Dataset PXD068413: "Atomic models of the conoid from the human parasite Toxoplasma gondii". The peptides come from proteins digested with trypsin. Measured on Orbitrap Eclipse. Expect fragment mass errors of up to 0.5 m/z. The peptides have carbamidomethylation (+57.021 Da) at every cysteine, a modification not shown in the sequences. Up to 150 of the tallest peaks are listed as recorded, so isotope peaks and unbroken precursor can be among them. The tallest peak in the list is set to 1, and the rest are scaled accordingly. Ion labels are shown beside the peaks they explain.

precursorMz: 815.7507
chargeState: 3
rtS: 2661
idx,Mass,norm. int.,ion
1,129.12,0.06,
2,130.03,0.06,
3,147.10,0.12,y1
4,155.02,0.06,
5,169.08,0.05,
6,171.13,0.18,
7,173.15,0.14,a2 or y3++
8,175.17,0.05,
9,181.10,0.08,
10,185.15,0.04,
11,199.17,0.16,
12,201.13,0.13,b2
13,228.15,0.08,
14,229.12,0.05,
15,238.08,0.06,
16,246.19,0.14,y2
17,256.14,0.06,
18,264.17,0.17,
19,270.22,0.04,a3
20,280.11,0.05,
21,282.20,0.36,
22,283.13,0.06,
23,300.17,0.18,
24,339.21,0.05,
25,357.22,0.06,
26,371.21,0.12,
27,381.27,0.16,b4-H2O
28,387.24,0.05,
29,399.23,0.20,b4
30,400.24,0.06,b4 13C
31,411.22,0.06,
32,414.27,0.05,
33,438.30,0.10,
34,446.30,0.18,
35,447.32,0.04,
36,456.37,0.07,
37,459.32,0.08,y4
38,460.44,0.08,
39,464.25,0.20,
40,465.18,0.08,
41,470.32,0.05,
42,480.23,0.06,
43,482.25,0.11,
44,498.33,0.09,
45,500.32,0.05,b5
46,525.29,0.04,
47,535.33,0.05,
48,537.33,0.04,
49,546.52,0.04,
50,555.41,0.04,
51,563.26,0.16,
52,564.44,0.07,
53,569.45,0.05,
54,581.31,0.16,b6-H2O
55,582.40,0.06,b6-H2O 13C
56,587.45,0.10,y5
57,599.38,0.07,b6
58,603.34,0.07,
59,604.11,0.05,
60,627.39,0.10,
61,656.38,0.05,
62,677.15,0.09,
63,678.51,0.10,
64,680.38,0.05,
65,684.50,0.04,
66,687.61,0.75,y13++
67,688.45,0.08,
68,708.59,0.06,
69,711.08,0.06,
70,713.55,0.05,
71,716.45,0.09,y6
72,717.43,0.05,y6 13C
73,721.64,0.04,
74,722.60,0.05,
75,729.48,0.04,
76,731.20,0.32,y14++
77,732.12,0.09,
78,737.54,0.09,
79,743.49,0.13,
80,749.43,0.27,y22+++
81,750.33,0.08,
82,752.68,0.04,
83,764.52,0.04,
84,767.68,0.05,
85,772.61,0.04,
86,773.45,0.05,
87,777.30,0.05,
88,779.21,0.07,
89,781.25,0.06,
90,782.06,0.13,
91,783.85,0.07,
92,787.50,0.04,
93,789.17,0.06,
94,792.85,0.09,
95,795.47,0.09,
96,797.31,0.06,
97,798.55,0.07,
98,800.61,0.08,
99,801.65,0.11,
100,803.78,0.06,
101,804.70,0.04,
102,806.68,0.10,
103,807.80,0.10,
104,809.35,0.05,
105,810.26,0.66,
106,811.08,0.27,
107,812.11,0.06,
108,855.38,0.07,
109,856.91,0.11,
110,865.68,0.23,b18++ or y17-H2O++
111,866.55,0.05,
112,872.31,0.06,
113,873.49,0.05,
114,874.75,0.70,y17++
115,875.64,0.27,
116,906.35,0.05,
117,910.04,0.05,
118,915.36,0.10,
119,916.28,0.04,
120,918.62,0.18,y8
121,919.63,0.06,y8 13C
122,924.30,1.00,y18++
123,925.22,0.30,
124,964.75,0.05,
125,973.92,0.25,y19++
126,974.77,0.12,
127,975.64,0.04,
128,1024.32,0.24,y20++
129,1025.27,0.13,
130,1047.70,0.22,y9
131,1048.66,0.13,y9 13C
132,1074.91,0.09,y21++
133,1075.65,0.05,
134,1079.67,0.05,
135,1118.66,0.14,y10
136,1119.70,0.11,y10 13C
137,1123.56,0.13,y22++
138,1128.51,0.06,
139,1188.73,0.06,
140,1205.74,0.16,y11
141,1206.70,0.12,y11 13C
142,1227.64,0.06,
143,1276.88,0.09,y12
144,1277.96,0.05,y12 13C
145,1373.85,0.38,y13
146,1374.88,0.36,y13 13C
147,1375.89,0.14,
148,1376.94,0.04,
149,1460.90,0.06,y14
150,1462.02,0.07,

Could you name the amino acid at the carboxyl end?
Lysine, K.

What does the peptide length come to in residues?
Length: 24 residues.

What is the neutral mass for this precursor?
The neutral mass is 2444.230 Da, from (m/z − 1.00728) × 3.

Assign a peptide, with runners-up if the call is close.
EAPTTVVEGTSPASAETTEKNVVK
Estimated probability: 99%

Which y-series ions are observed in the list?
y1, y2, y4, y5, y6, y8, y9, y10, y11, y12, y13, y14, y17, y18, y19, y20, y21 and y22.